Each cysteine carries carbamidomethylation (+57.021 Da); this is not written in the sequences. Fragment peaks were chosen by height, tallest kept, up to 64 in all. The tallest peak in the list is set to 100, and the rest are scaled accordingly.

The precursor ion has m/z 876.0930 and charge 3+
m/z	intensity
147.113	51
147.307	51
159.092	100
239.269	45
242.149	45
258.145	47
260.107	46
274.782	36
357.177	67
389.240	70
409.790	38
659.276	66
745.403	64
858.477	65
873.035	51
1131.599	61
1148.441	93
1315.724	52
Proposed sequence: VCGENVTCVEYAISWLQDLIEK
Confidence in the match: 0.90
PTMs: only the fixed ones | Formula: C115H180N28O38S2 | Theoretical neutral mass: 2625.2455 Da | Precursor mass error: +4.4 ppm | Intensity explained: 70% | Bond coverage: 8 of 21 | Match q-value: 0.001 | Residues whose order the peaks leave open: V1-C2, G3-V6, T7-Y11, A12-I13, S14-W15, Q17-L19, I20-E21
Peak annotations: y1 147.113, W immonium 159.092, internal LQ 242.149, y2-H2O 258.145, b2 260.107, internal LQD 357.177, y3 389.240, b6 659.276, y6 745.403, y7 858.477, y9 1131.599, y11 1315.724

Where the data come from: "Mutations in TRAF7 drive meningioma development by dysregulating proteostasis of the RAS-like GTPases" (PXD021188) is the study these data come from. Sample: Homo sapiens. The sample was digested using trypsin. The experiment used Q Exactive HF as its mass spectrometer.